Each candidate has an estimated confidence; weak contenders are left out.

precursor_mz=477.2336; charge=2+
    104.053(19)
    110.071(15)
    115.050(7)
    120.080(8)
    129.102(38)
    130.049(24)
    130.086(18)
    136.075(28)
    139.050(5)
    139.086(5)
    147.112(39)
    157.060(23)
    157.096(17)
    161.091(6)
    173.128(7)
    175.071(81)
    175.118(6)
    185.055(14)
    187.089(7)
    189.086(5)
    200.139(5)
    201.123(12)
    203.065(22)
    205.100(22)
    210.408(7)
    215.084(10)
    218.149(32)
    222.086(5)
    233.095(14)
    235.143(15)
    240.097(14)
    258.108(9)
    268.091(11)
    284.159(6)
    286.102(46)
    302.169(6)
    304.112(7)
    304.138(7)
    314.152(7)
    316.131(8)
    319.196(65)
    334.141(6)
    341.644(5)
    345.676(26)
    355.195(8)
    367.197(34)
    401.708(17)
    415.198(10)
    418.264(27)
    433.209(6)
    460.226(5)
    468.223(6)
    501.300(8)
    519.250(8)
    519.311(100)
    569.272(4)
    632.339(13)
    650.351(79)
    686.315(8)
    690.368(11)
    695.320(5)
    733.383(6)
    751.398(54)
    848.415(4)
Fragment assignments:
y5 519.311
a2 175.071
y6 650.351
y3 319.196
y7 751.398
b3-H2O 286.102
y1 147.112
y1-H2O 129.102
y7-H2O++ 367.197
y2 218.149
y4 418.264
internal TM-CO 205.100
b2 203.065
Imm-M 104.053
y1-NH3 130.086
internal TM 233.095
b2-H2O 185.055
y6-H2O 632.339
y2-NH3 201.123
internal TM-H2O 215.084
internal TMT-H2O 316.131
y5-H2O 501.300
b3 304.112
internal TMT 334.141
y3-NH3 302.169
internal ST-CO 161.091
prec-H2O++ 468.223
y7-H2O 733.383
internal TMTV 433.209
y2-H2O 200.139
internal ST 189.086
Possible identities:
- DSTMTVTAK (0.99)
Modifications: none
Chemical formula: C38H68N10O16S
Theoretical neutral mass: 952.4535 Da
Error: -0.9 ppm
Backbone bonds with an ion: 7 of 8
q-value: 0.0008
From protein: HIV Tat-specific factor 1-like (LOC116301984, A0A6P8IJX9)
Residues: 11-19
Neutral mass: 952.453 Da
Residues the ladder does not order: D1-S2

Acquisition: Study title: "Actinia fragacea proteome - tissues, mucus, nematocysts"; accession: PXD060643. Species: Actinia fragacea. Conditions of this sample: extract: SDT buffer protein extract, trypsin digest. The peptides come from proteins digested with trypsin. MS/MS acquired on Q Exactive HF.